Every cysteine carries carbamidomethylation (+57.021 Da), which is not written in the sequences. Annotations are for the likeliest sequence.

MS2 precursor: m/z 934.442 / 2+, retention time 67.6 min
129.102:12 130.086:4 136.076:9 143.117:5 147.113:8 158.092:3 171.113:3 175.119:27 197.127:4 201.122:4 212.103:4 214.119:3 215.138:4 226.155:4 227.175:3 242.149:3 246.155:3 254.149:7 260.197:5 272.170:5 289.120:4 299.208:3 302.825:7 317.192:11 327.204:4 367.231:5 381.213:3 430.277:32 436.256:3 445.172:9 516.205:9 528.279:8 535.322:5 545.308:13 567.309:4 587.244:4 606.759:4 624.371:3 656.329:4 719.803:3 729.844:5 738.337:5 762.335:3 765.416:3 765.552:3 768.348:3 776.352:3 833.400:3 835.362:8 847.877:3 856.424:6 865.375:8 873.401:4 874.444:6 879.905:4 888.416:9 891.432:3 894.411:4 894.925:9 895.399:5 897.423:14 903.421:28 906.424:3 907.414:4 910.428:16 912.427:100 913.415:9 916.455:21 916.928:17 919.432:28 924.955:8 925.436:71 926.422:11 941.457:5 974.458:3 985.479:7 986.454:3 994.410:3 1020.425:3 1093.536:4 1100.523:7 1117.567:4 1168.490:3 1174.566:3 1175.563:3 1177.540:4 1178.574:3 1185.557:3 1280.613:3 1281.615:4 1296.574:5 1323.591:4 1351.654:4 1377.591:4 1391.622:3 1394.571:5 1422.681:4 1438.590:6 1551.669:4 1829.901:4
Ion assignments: 925.436 (p-H2O++) | 430.277 (y4) | 175.119 (y1) | 897.423 (y17-NH3++) | 545.308 (y5) | 129.102 (a2) | 317.192 (y3) | 528.279 (y5-NH3) | 865.375 (b9) | 985.479 (y9-H2O) | 1100.523 (y10-NH3) | 1438.590 (b14) | 1323.591 (b13) | 327.204 (b4) | 656.329 (y6-H2O) | 1117.567 (y10) | 1551.669 (b15) | 214.119 (b3) | 158.092 (y1-NH3) | 994.410 (b10) | 299.208 (a4) | 1175.563 (y11 iso1) | 762.335 (y14-H2O++) | 1174.566 (y11) | 847.877 (y16-NH3++) | 246.155 (y2)
Plausible peptides:
- GVGIISEGNETVEDIAAR with a potassium ion in place of a proton (+37.956 Da); the site is not settled, probability 90%
Measured neutral mass: 1866.869 Da

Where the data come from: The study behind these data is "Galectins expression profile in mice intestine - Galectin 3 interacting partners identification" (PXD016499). Sample from Mus musculus. Sample details: strain: C57BL/6; material: jejunum enterocytes. Enzymatic digestion was performed using trypsin. The experiment used HCD for fragmentation.